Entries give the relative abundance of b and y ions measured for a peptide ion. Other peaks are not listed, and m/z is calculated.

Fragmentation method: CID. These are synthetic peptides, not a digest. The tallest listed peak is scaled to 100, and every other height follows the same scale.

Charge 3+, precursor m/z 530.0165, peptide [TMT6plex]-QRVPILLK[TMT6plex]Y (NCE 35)
182.081 ... 2 [y1+] / 257.669 ... 18 [b2++] / 307.203 ... 4 [b3++] / 326.715 ... 1 [y3++] / 355.729 ... 7 [b4++]
358.229 ... 5 [b1+] / 383.257 ... 2 [y4++] / 412.271 ... 17 [b5++] / 439.799 ... 100 [y5++] / 468.813 ... 34 [b6++]
488.326 ... 3 [y6++] / 514.330 ... 10 [b2+] / 525.355 ... 1 [b7++] / 539.339 ... 27 [y2+] / 613.398 ... 2 [b3+]
615.910 ... 2 [y8++] / 652.423 ... 28 [y3+] / 703.984 ... 2 [b8++] / 765.507 ... 24 [y4+] / 823.535 ... 4 [b5+]
878.591 ... 6 [y5+] / 936.619 ... 5 [b6+] / 975.644 ... 8 [y6+] / 1049.703 ... 4 [b7+] / 1074.712 ... 2 [y7+]

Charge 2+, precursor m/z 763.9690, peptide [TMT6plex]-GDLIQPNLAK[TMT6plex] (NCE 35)
287.192 ... 3 [b1+] / 376.276 ... 29 [y1+] / 402.219 ... 61 [b2+] / 447.313 ... 22 [y2+] / 515.303 ... 41 [b3+]
560.397 ... 12 [y3+] / 628.387 ... 72 [b4+] / 674.440 ... 8 [y4+] / 756.445 ... 78 [b5+] / 771.493 ... 100 [y5+]
853.498 ... 2 [b6+] / 899.551 ... 32 [y6+] / 967.541 ... 8 [b7+] / 1012.635 ... 22 [y7+] / 1080.625 ... 13 [b8+]
1125.719 ... 33 [y8+] / 1151.662 ... 17 [b9+] / 1240.746 ... 3 [y9+]

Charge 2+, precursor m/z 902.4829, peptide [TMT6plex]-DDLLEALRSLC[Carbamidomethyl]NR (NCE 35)
289.162 ... 1 [y2+] / 345.197 ... 11 [b1+] / 449.193 ... 2 [y3+] / 459.751 ... 2 [y7++] / 460.224 ... 30 [b2+]
495.269 ... 7 [y8++] / 559.790 ... 2 [y9++] / 562.277 ... 3 [y4+] / 573.308 ... 10 [b3+] / 578.332 ... 2 [b8++]
616.332 ... 2 [y10++] / 649.309 ... 14 [y5+] / 672.874 ... 100 [y11++] / 678.390 ... 2 [b10++] / 686.392 ... 11 [b4+]
730.388 ... 90 [y12++] / 758.406 ... 9 [b11++] / 815.435 ... 61 [b5+] / 886.472 ... 8 [b6+] / 989.531 ... 12 [y8+]
999.556 ... 6 [b7+] / 1118.573 ... 2 [y9+] / 1155.657 ... 6 [b8+] / 1231.658 ... 1 [y10+] / 1242.689 ... 2 [b9+]
1344.742 ... 8 [y11+] / 1355.773 ... 2 [b10+] / 1459.769 ... 5 [y12+] / 1515.804 ... 1 [b11+] / 1629.847 ... 7 [b12+]

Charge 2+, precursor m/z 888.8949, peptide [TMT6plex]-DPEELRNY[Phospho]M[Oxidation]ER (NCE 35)
345.197 ... 29 [b1+] / 571.292 ... 4 [b3+] / 668.274 ... 26 [y9++] / 700.335 ... 4 [b4+] / 716.800 ... 48 [y10++]
808.270 ... 100 [y5+] / 813.419 ... 2 [b5+] / 969.520 ... 1 [b6+] / 1077.455 ... 3 [y7+] / 1206.497 ... 2 [y8+]
1335.540 ... 10 [y9+] / 1432.593 ... 21 [y10+] / 1602.671 ... 1 [b10+]

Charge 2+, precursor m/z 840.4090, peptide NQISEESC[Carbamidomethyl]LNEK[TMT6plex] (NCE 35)
243.109 ... 11 [b2+] / 356.193 ... 42 [b3+] / 376.276 ... 75 [y1+] / 443.225 ... 8 [b4+] / 490.258 ... 6 [y6++]
505.318 ... 32 [y2+] / 572.267 ... 38 [b5+] / 619.361 ... 83 [y3+] / 662.816 ... 15 [y9++] / 701.310 ... 34 [b6+]
719.358 ... 64 [y10++] / 732.445 ... 63 [y4+] / 783.388 ... 26 [y11++] / 788.342 ... 16 [b7+] / 892.476 ... 55 [y5+]
948.373 ... 18 [b8+] / 979.508 ... 100 [y6+] / 1061.457 ... 18 [b9+] / 1108.551 ... 57 [y7+] / 1175.500 ... 17 [b10+]
1237.593 ... 31 [y8+] / 1304.542 ... 32 [b11+] / 1324.625 ... 97 [y9+] / 1437.709 ... 23 [y10+]

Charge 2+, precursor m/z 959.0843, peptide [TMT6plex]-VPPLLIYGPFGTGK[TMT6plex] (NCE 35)
329.239 ... 7 [b1+] / 433.297 ... 1 [y2+] / 534.345 ... 4 [y3+] / 591.366 ... 2 [y4+] / 636.428 ... 2 [b4+]
697.916 ... 3 [y11++] / 746.442 ... 1 [y12++] / 749.512 ... 3 [b5+] / 794.969 ... 100 [y13++] / 835.488 ... 6 [y6+]
862.596 ... 4 [b6+] / 892.509 ... 10 [y7+] / 1025.660 ... 3 [b7+] / 1055.572 ... 12 [y8+] / 1082.681 ... 2 [b8+]
1168.656 ... 5 [y9+] / 1281.740 ... 3 [y10+] / 1491.877 ... 2 [y12+] / 1588.930 ... 32 [y13+]

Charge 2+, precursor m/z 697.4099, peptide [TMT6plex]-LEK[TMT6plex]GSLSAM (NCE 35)
343.254 ... 8 [b1+] / 443.792 ... 13 [b4++] / 472.297 ... 18 [b2+] / 487.308 ... 43 [b5++] / 508.244 ... 2 [y5+]
543.850 ... 46 [b6++] / 565.265 ... 13 [y6+] / 587.366 ... 100 [b7++] / 622.884 ... 91 [b8++] / 829.555 ... 3 [b3+]
886.576 ... 3 [b4+] / 922.523 ... 19 [y7+] / 973.608 ... 3 [b5+] / 1051.566 ... 18 [y8+] / 1086.692 ... 4 [b6+]
1173.724 ... 1 [b7+]

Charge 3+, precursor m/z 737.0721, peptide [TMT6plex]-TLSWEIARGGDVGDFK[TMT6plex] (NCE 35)
331.218 ... 3 [b1+] / 376.276 ... 11 [y1+] / 444.302 ... 4 [b2+] / 523.344 ... 41 [y2+] / 531.334 ... 3 [b3+]
590.320 ... 2 [y9++] / 593.843 ... 10 [b8++] / 622.353 ... 3 [b9++] / 625.838 ... 3 [y10++] / 638.371 ... 3 [y3+]
650.864 ... 2 [b10++] / 682.380 ... 16 [y11++] / 695.393 ... 9 [y4+] / 708.378 ... 100 [b11++] / 746.901 ... 2 [y12++]
757.912 ... 3 [b12++] / 786.423 ... 3 [b13++] / 794.461 ... 33 [y5+] / 839.941 ... 3 [y13++] / 843.936 ... 75 [b14++]
846.456 ... 13 [b5+] / 883.457 ... 8 [y14++] / 909.488 ... 2 [y6+] / 917.470 ... 4 [b15++] / 939.999 ... 8 [y15++]
959.540 ... 5 [b6+] / 966.509 ... 2 [y7+] / 1023.531 ... 5 [y8+] / 1030.577 ... 4 [b7+] / 1243.700 ... 2 [b9+]
1415.748 ... 2 [b11+]

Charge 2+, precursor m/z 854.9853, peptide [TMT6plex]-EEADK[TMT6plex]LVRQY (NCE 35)
359.213 ... 7 [b1+] / 466.241 ... 7 [y3+] / 488.255 ... 11 [b2+] / 516.292 ... 3 [b5++] / 518.329 ... 39 [y6++]
559.292 ... 7 [b3+] / 565.309 ... 4 [y4+] / 572.834 ... 6 [b6++] / 575.843 ... 2 [y7++] / 611.361 ... 12 [y8++]
622.369 ... 8 [b7++] / 674.319 ... 100 [b4+] / 675.883 ... 29 [y9++] / 678.393 ... 9 [y5+] / 700.419 ... 36 [b8++]
764.448 ... 31 [b9++] / 1031.577 ... 5 [b5+] / 1035.651 ... 89 [y6+] / 1144.661 ... 7 [b6+] / 1150.678 ... 5 [y7+]
1221.715 ... 11 [y8+] / 1243.730 ... 8 [b7+] / 1350.758 ... 7 [y9+]

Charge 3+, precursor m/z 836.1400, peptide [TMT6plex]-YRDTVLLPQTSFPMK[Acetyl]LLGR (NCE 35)
275.171 ... 1 [b2++] / 332.684 ... 8 [b3++] / 345.224 ... 3 [y3+] / 383.208 ... 1 [b4++] / 393.234 ... 2 [b1+]
428.757 ... 8 [y7++] / 432.742 ... 4 [b5++] / 458.309 ... 5 [y4+] / 489.285 ... 28 [b6++] / 502.292 ... 5 [y8++]
545.827 ... 32 [b7++] / 594.353 ... 13 [b8++] / 596.331 ... 2 [y10++] / 628.414 ... 7 [y5+] / 658.382 ... 31 [b9++]
660.361 ... 4 [y11++] / 664.362 ... 5 [b3+] / 708.887 ... 37 [y12++] / 752.422 ... 25 [b11++] / 759.455 ... 9 [y6+]
765.409 ... 8 [b4+] / 821.971 ... 18 [y14++] / 825.956 ... 9 [b12++] / 856.507 ... 80 [y7+] / 864.478 ... 6 [b5+]
871.505 ... 3 [y15++] / 874.483 ... 3 [b13++] / 922.029 ... 4 [y16++] / 940.003 ... 3 [b14++] / 977.562 ... 21 [b6+]
979.543 ... 3 [y17++] / 1003.576 ... 24 [y8+] / 1025.056 ... 6 [b15++] / 1057.593 ... 3 [y18++] / 1081.598 ... 8 [b16++]
1090.646 ... 100 [b7+] / 1138.140 ... 4 [b17++] / 1166.651 ... 9 [b18++] / 1191.655 ... 29 [y10+] / 1315.757 ... 4 [b9+]
1319.714 ... 4 [y11+] / 1416.767 ... 22 [y12+] / 1503.837 ... 1 [b11+] / 1529.851 ... 1 [y13+] / 1650.905 ... 2 [b12+]
1843.051 ... 2 [y16+]

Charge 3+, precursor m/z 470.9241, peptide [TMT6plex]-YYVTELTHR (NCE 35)
156.593 ... 3 [y2++] / 175.119 ... 9 [y1+] / 207.116 ... 3 [y3++] / 263.658 ... 41 [y4++] / 312.178 ... 18 [y2+]
378.704 ... 49 [y6++] / 393.234 ... 9 [b1+] / 413.226 ... 75 [y3+] / 428.238 ... 12 [y7++] / 509.769 ... 3 [y8++]
526.310 ... 56 [y4+] / 556.297 ... 41 [b2+] / 618.827 ... 4 [b8++] / 655.352 ... 100 [y5+] / 756.413 ... 40 [b4+]
885.456 ... 28 [b5+] / 998.540 ... 1 [b6+]